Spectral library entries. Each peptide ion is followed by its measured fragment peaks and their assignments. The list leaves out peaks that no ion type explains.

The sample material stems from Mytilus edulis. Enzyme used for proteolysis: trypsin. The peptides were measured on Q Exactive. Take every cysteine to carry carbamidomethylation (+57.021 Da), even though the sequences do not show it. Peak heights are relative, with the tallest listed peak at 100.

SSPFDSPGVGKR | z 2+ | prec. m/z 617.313
120.080:12 (imm F)
147.076:11 (a2)
158.091:9 (y1-NH3)
175.119:100 (y1)
360.236:9 (y3)
530.283:53 (y10²⁺)
613.376:57 (y6)
700.400:50 (y7)
815.432:63 (y8)
962.502:48 (y9)
1059.544:23 (y10)
Confidence: high

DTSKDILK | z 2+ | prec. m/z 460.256
74.060:15 (imm T)
84.081:79 (imm K-NH3)
86.096:100 (imm L/I)
88.039:6 (a1)
129.102:78 (y1-H2O)
130.086:53 (y1-NH3)
147.112:65 (y1)
189.086:50 (a2)
198.123:4 (internal SK-H2O)
199.070:15 (b2-H2O)
201.123:11 (internal DI-CO)
216.133:11 (internal SK)
217.081:10 (b2)
229.117:4 (internal DI)
244.128:4 (internal KD)
260.195:14 (y2)
331.161:10 (internal SKD)
352.221:6 (y6²⁺)
357.214:5 (internal KDI)
373.281:11 (y3)
402.744:12 (y7²⁺)
444.244:5 (internal SKDI)
451.254:10 (p-H2O²⁺)
470.297:9 (y4-H2O)
488.307:15 (y4)
529.224:13 (b5-H2O)
547.233:23 (b5)
616.400:6 (y5)
632.321:4 (a6)
642.306:4 (b6-H2O)
660.315:19 (b6)
703.433:32 (y6)
Confidence: high

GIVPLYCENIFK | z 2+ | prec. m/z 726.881
102.055:22 (imm E)
120.081:78 (imm F)
129.102:58 (y1-H2O)
130.086:29 (y1-NH3)
133.043:8 (imm C(cam))
136.076:54 (imm Y)
143.118:99 (a2)
147.113:29 (y1)
169.133:9 (internal VP-CO)
171.113:95 (b2)
183.149:93 (internal PL-CO)
197.129:22 (internal VP)
211.143:54 (internal PL)
233.164:15 (internal IF-CO)
261.159:6 (internal IF)
270.182:16 (b3)
294.181:19 (y2)
324.099:6 (internal YC)
357.177:5 (internal ENI)
374.205:13 (internal PLY)
404.122:19 (internal CEN)
517.208:17 (internal CENI)
521.307:17 (y4)
534.240:7 (internal PLYC)
567.187:15 (internal YCEN)
592.292:57 (y9²⁺)
650.346:22 (y5)
777.320:30 (internal PLYCEN)
810.382:32 (y6)
973.442:100 (y7)
1086.531:50 (y8)
1183.581:92 (y9)
Confidence: high

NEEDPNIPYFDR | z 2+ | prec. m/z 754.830
120.080:33 (imm F)
136.075:5 (imm Y)
175.118:21 (y1)
212.102:23 (internal PN)
216.097:26 (a2)
226.081:12 (b2-H2O)
227.065:4 (b2-NH3)
228.133:2 (internal NI)
233.127:4 (internal PY-CO)
244.092:20 (b2)
261.123:2 (internal PY)
290.145:5 (y2)
325.185:6 (internal PNI)
327.129:2 (internal DPN)
355.124:2 (b3-H2O)
356.108:7 (b3-NH3)
373.133:6 (b3)
437.212:2 (y3)
488.163:5 (b4)
523.216:5 (internal PYFD)
600.273:5 (y4)
680.298:10 (y5-NH3)
697.328:90 (y5)
810.415:11 (y6)
924.456:7 (y7)
1003.504:2 (y8-H2O)
1004.484:5 (y8-NH3)
1021.505:100 (y8)
1136.533:12 (y9)
1265.569:10 (y10)
Confidence: fairly high